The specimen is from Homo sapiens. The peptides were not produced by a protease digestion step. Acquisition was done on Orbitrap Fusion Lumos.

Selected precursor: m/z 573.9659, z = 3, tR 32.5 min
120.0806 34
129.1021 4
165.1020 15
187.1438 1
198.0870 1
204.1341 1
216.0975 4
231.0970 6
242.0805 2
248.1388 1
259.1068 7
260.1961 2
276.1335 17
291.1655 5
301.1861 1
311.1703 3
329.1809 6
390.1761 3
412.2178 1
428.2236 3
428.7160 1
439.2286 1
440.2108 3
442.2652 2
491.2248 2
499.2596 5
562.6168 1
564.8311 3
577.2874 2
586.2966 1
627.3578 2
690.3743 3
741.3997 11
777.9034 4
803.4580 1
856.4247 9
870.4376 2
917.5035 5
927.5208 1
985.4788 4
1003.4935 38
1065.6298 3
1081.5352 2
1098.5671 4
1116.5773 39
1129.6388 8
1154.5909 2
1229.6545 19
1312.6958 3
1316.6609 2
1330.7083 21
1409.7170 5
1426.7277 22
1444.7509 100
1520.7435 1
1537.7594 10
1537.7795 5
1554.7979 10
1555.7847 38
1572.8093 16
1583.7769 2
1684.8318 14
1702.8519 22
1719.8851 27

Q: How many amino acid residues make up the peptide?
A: The peptide is 15 residues long.

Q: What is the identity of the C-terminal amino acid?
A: Lysine (K)

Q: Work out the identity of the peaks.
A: 204.1341 -> y2 +GK, 291.1655 -> y3 +S, 428.2236 -> y4 +H, 499.2596 -> y5 +A, 627.3578 -> y6 +K, 741.3997 -> y7 +N, 856.4247 -> y8 +D, 428.7160 -> y8++, 1003.4935 -> y9 +F, 1116.5773 -> y10 +I, 1229.6545 -> y11 +I, 1330.7083 -> y12 +T, 1444.7509 -> y13 +N, 1572.8093 -> y14 +Q, 276.1335 -> b2 +FQ, 390.1761 -> b3 +N, 491.2248 -> b4 +T, 129.1021 -> y1-H2O, 985.4788 -> y9-H2O, 1098.5671 -> y10-H2O, 1312.6958 -> y12-H2O, 1426.7277 -> y13-H2O, 1554.7979 -> y14-H2O, 777.9034 -> y14-H2O++, 259.1068 -> b2-NH3, 586.2966 -> b5-H2O, 248.1388 -> a2, 1719.8851 -> precursor, 198.0870 -> int. NT-H2O, 216.0975 -> int. NT, 311.1703 -> int. NTI-H2O, 329.1809 -> int. NTI, 442.2652 -> int. NTII, 120.0806 -> immonium F

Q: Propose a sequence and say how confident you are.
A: FQNTIIFDNKAHSGK
How sure: 0.99

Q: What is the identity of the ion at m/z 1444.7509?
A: What appears at m/z 1444.7509 is y13, namely the last 13 residues (NTIIFDNKAHSGK), charge 1+.

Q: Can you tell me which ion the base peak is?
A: The m/z 1444.7509 peak is y13, meaning the last 13 residues (NTIIFDNKAHSGK), charge 1+.